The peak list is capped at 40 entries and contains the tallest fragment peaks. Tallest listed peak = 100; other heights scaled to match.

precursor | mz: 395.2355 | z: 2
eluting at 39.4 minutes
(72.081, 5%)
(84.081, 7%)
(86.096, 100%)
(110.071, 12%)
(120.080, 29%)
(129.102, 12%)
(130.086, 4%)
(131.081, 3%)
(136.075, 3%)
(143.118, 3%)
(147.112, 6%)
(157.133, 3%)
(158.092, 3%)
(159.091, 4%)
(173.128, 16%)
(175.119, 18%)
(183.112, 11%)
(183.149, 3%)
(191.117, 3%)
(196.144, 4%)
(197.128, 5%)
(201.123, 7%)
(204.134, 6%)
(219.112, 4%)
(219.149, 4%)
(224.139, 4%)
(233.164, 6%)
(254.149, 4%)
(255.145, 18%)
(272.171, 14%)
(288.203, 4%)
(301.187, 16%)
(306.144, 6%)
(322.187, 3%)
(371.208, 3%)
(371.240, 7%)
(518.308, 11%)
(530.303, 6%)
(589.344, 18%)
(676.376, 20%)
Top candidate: ISAFVPR (confidence 0.95)
Formula: C37H60N10O9
Precursor error: +2.5 ppm
Matched intensity: 69%
Ions assigned: 72.08 [imm(V)] | 86.10 [imm(L/I)] | 120.08 [imm(F)] | 158.09 [y1-NH3] | 173.13 [a2] | 175.12 [y1] | 183.11 [b2-H2O] | 191.12 [internal-AF-CO] | 197.13 [internal-VP] | 201.12 [b2] | 219.11 [internal-AF] | 254.15 [b3-H2O] | 255.15 [y2-NH3] | 272.17 [y2] | 306.14 [internal-SAF] | 371.24 [y3] | 589.34 [y5] | 676.38 [y6]

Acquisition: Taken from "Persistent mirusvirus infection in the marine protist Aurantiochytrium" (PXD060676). Cell pellets lysed in NP-40/deoxycholate buffer, benzonase-treated, SDS/DTT denatured, alkylated, bead-based (SP3-like) cleanup, trypsin/Lys-C digestion, SPE desalting; nanoLC C18 on Orbitrap Fusion Lumos, DDA or DIA with three gas-phase m/z range injections. Sample conditions: organism: Aurantiochytrium limacinum; strain: ATCC MYA-1381. The peptides result from digestion with trypsin. Spectra from Orbitrap Fusion Lumos, fragmentation method HCD.